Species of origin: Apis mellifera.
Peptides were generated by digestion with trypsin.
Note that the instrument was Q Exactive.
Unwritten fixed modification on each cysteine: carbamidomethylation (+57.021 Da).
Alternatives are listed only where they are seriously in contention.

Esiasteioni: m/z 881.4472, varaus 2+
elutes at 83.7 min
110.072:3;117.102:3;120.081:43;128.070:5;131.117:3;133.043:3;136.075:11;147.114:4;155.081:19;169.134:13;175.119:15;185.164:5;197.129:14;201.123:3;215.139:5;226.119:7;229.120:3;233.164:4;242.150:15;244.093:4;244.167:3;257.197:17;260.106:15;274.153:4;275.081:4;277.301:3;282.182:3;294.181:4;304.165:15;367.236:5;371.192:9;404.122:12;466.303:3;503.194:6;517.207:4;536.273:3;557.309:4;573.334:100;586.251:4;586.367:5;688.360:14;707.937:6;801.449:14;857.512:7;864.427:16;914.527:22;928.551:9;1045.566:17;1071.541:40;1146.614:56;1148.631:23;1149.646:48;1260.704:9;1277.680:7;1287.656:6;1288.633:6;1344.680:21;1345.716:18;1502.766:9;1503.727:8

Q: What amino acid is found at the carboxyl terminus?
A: Arginine, symbol R.

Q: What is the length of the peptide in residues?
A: Residue count: 15.

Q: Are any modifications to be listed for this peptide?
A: No modification to report.

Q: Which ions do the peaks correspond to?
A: 175.119 = y1; 573.334 = y5; 688.360 = y6; 801.449 = y7; 914.527 = y8; 1045.566 = y9; 1146.614 = y10; 260.106 = b2; 503.194 = b4; 404.122 = internal-CNE; 517.207 = internal-CNEI; 133.043 = imm. C(cam)

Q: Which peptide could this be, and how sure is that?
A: VCNEITMILDPTSLR (prob. 99%)

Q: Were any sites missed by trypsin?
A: None present.

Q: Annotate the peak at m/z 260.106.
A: It is b2 at m/z 260.106: the first 2 residues (VC), charge 1+.